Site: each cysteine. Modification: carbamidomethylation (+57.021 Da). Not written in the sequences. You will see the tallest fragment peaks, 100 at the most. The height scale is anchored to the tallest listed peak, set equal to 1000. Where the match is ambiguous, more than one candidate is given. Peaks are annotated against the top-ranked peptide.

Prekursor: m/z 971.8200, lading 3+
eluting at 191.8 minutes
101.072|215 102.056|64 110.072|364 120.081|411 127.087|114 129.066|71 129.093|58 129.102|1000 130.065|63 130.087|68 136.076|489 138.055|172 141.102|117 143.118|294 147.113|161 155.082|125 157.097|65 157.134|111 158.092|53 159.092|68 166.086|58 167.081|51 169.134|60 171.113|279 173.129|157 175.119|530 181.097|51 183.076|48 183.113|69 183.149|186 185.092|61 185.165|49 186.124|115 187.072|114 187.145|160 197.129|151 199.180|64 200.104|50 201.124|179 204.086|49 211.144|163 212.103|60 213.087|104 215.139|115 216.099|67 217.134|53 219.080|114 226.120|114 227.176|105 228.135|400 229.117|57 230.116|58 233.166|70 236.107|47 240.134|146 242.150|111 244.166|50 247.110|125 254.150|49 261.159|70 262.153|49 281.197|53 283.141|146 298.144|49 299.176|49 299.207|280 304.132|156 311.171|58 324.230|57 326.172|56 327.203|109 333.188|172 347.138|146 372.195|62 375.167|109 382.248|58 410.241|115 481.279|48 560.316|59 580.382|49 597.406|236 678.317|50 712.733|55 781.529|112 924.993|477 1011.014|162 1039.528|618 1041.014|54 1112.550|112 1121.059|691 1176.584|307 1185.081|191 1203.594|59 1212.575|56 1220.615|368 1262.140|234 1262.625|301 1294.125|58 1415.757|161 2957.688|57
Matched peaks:
101.072 imm. Q
102.056 imm. E
120.081 imm. F
129.102 int. GV-28
136.076 imm. Y
143.118 a2
157.097 int. GV
158.092 y1-17
171.113 b2
175.119 y1
183.149 int. LP-28
199.180 int. LL-28
200.104 int. AQ
211.144 int. LP
219.080 int. M[+15.9949]A
227.176 int. LL
228.135 b3
247.110 int. VM[+15.9949]
299.207 y5^2
304.132 int. GVM[+15.9949]
324.230 int. LPL
327.203 b4
347.138 int. M[+15.9949]AQ
375.167 int. GVM[+15.9949]A
410.241 b5-64
481.279 b6-64
580.382 y5-17
597.406 y5
781.529 y7
924.993 y15^2
1011.014 y17^2
1039.528 y18^2
1112.550 y19-17^2
1121.059 y19^2
1176.584 y20-17^2
1185.081 y20^2
1220.615 y21^2
1294.125 y22^2
1415.757 y12
Peptide: GLGVM[+15.9949]AQYGGDNYRPFCTEALPLLVR (prob. 99%)
Mods: oxidation on M5
Elemental formula: C129H201N35O38S2
Mass error: +2.3 ppm
Bond coverage: 13 of 25
Taxon: Homo sapiens
Residues whose order the peaks leave open: G1-L2, G10-D11, N12-R14, P15-E19, A20-L21, P22-V25

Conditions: The biological source of the sample is Homo sapiens. Fragmentation | HCD.